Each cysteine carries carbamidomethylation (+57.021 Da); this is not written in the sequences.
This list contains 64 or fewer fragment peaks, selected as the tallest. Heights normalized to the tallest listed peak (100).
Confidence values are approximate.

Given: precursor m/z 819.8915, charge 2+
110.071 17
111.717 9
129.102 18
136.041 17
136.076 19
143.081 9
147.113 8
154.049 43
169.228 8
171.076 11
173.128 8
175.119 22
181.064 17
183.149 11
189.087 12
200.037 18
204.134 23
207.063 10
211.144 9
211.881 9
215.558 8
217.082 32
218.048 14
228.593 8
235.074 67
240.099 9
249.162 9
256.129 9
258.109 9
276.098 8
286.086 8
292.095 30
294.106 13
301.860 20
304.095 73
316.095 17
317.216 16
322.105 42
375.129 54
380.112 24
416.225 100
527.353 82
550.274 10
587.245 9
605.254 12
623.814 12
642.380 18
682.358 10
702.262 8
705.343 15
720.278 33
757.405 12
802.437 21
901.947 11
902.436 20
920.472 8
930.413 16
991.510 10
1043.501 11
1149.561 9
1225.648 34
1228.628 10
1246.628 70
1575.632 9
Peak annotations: 147.113 y1; 204.134 y2; 317.216 y3; 527.353 y5; 642.380 y6; 757.405 y7; 920.472 y8; 991.510 y9; 1149.561 y11; 1246.628 y12; 623.814 y12++; 235.074 b2; 322.105 b3; 129.102 y1-H2O; 1228.628 y12-H2O; 171.076 b2-CH4SO; 258.109 b3-CH4SO; 304.095 b3-H2O; 375.129 b4-H2O; 183.149 int PL-CO; 211.144 int PL; 256.129 int SAP; 605.254 int PGTAYD; 136.076 imm(Y)
Potential peptides: {"SM(+15.99)SAPGTAYDDPLLGK": 0.99}
Mods: oxidation on M2
Molecular formula: C70H111N17O26S
Calculated mass: 1637.7607 Da
Precursor error: +4.7 ppm
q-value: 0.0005
Measured neutral mass: 1637.768 Da

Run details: The peptides result from digestion with trypsin. The measurements used Q Exactive as the mass spectrometer and HCD for fragmentation.